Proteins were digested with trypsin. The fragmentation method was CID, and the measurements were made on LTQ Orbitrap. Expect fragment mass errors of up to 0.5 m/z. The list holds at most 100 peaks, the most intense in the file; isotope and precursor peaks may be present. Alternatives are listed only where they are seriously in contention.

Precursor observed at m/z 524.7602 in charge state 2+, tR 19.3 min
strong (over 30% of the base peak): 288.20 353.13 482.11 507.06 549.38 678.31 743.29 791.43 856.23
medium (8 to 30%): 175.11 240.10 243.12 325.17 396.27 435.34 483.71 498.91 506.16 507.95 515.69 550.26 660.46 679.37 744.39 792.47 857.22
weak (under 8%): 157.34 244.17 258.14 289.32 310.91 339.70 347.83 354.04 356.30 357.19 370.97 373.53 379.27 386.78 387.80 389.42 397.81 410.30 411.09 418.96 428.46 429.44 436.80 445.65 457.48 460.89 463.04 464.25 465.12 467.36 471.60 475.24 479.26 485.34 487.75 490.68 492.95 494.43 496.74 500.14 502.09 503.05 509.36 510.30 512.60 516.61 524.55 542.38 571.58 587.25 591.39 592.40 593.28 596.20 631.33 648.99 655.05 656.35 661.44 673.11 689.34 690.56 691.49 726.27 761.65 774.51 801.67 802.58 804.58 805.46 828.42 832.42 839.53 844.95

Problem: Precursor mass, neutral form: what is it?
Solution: Using (m/z − 1.00728) × 2, the mass is 1047.506 Da.

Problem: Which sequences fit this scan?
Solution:
1) EQIENM(+15.99)IR, very high

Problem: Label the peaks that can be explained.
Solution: {"175.11": "y1", "288.20": "y2", "435.34": "y3", "549.38": "y4", "678.31": "y5", "791.43": "y6", "396.27": "y6^2", "258.14": "b2", "240.10": "b2-H2O", "353.13": "b3-H2O", "596.20": "b5-H2O", "743.29": "b6-H2O", "515.69": "prec-H2O^2", "354.04": "b3-H2O iso1", "550.26": "y4 iso1", "679.37": "y5 iso1", "744.39": "b6-H2O iso1", "792.47": "y6 iso1"}